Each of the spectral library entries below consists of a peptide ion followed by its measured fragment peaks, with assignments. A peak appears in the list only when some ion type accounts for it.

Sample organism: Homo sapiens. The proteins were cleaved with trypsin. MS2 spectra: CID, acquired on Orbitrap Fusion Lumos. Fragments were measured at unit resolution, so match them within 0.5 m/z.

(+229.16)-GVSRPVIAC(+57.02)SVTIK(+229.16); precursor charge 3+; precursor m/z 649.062
  376.26,806 (y1+)
  377.21,197 (y1+ isotope)
  489.36,486 (y2+)
  505.44,254 (b8++)
  585.57,469 (b9++)
  590.41,999 (y3+)
  591.35,522 (y3+ isotope)
  612.40,193 (b4-NH3+)
  629.24,791 (b10++ or b4+)
  643.42,374 (prec-H2O+++)
  689.46,269 (y4+)
  776.66,626 (b13-H2O++ or y5+)
  785.78,306 (b13++)
  808.44,300 (b6-NH3+)
  936.58,149 (y6+)
  1007.59,181 (y7+)
Match confidence: near certain

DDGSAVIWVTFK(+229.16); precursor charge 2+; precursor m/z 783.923
  376.30,639 (y1+)
  377.27,192 (y1+ isotope)
  428.15,133 (b5-H2O+)
  523.31,732 (y2+)
  545.23,375 (b6+)
  624.39,976 (y3+)
  640.36,160 (b7-H2O+)
  658.34,544 (b7+)
  723.49,811 (y4+)
  844.43,328 (b8+)
  909.57,999 (y5+)
  925.41,135 (b9-H2O+)
  943.50,370 (b9+)
  1022.63,527 (y6+)
  1044.50,257 (b10+)
Match confidence: near certain